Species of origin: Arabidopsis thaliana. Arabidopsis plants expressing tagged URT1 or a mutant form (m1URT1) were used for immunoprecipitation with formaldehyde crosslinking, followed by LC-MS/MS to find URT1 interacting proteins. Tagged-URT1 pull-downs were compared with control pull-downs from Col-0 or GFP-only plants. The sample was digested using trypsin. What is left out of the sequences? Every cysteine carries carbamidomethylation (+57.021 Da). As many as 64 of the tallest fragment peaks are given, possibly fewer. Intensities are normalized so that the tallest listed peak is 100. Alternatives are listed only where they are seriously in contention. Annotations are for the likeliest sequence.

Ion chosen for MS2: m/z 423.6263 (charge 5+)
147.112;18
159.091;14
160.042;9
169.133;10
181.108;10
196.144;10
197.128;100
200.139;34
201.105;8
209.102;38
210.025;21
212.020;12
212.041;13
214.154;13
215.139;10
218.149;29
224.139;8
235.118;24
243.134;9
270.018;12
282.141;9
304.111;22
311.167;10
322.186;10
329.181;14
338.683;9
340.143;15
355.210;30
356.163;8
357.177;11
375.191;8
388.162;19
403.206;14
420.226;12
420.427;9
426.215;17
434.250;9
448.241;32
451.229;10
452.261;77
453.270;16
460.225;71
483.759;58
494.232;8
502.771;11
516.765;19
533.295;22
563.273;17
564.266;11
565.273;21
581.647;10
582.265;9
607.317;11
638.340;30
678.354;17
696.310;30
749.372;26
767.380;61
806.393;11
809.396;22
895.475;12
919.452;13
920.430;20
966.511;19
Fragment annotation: 147.112 is y1, 218.149 is y2, 355.210 is y3, 452.261 is y4, 638.340 is y5, 767.380 is y6, 895.475 is y7, 448.241 is y7^2, 966.511 is y8, 483.759 is y8^2, 533.295 is y9^2, 581.647 is y15^3, 200.139 is y2-H2O, 434.250 is y4-H2O, 749.372 is y6-H2O, 375.191 is y6-H2O^2, 197.128 is a2, 181.108 is internal AH-CO, 209.102 is internal AH, 215.139 is internal LE-CO, 235.118 is internal PH, 243.134 is internal LE, 322.186 is internal AHL, 329.181 is internal AKE, 357.177 is internal LEN, 451.229 is internal AHLE, 494.232 is internal HLEN, 159.091 is imm. W
Best candidate: (-17.03)-QLM(+15.99)AHLENLVAKEWPHAK
Certainty: 0.80
Next best: (-17.03)-QLMAH(+15.99)LENLVAKEWPHAK - 0.10
The fragments leave the site open.
Precursor neutral mass: 2113.095 Da